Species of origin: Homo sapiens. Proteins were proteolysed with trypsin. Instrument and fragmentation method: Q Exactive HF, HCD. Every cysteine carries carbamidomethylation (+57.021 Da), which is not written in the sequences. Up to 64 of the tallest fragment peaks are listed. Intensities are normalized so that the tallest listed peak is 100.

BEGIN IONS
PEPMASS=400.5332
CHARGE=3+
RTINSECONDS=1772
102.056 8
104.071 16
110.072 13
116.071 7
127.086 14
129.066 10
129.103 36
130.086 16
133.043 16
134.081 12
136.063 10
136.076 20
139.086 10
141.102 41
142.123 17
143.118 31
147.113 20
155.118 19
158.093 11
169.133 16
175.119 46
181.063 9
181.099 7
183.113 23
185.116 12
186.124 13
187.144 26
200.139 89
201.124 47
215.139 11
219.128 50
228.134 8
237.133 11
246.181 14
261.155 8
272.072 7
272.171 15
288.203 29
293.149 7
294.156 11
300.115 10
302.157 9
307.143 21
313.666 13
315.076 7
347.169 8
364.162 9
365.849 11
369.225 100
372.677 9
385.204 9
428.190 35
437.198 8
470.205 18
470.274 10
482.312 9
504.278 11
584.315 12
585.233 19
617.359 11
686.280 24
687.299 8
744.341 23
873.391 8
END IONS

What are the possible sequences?
NIVECNSHVK
Probability correct: 0.99
Next best: -

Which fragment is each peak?
200.14 = a2 | 129.10 = y1-H2O | 428.19 = y7-H2O++ | 744.34 = y6 | 147.11 = y1 | 133.04 = imm(C(cam)) | 130.09 = y1-NH3 | 246.18 = y2 | 110.07 = imm(H) | 584.32 = y5 | 470.27 = y4 | 372.68 = y6++ | 364.16 = y6-NH3++ | 102.06 = imm(E) | 437.20 = y7++ | 228.13 = b2 | 873.39 = y7

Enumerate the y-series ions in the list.
y1, y2, y4, y5, y6 and y7.

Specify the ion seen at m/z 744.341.
m/z 744.341: y6, the last 6 residues (CNSHVK), charge 1+.

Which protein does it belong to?
NFX1-type zinc finger-containing protein 1 (ZNFX1, Q9P2E3), residues 535 to 544.

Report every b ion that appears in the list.
b2.